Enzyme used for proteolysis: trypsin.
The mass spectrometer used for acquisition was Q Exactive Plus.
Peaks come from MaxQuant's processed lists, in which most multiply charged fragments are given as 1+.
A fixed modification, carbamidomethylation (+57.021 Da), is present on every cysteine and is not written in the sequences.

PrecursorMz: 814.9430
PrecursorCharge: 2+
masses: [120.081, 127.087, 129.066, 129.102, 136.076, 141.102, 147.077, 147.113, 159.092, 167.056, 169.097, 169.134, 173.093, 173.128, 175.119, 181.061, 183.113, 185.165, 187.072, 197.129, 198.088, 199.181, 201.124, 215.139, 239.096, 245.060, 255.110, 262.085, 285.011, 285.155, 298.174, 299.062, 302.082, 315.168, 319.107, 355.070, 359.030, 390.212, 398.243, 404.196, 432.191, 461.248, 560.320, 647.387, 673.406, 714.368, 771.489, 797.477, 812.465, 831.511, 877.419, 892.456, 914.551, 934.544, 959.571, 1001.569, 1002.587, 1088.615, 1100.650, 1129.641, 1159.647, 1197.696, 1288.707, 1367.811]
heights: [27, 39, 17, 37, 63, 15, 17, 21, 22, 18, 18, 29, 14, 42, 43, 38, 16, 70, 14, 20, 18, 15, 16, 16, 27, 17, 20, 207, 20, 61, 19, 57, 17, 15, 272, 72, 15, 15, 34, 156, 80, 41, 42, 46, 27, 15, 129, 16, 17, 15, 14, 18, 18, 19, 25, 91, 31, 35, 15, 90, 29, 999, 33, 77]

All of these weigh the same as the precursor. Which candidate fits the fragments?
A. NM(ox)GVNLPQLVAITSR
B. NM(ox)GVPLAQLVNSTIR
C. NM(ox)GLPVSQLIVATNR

C
b and y ions that find a matching peak: 4 for A, 5 for B and 13 for C.

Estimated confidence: 99%
Matched peaks:
ion	m/z
y_1	175.119
y_3	390.212
y_4	461.248
y_5	560.320
y_6	673.406
y_8	914.551
y_9	1001.569
y_10	1100.650
y_11	1197.696
y_13	1367.811
b_2	262.085
b_3	319.107
b_4	432.191
y_12-NH3(2+)	647.387
b_2-CH4SO	198.088
b_2-NH3	245.060
b_3-CH4SO	255.110
b_3-NH3	302.082
a_4	404.196
int PV-CO	169.134
int AT	173.093
int PV	197.129
int VSQ	315.168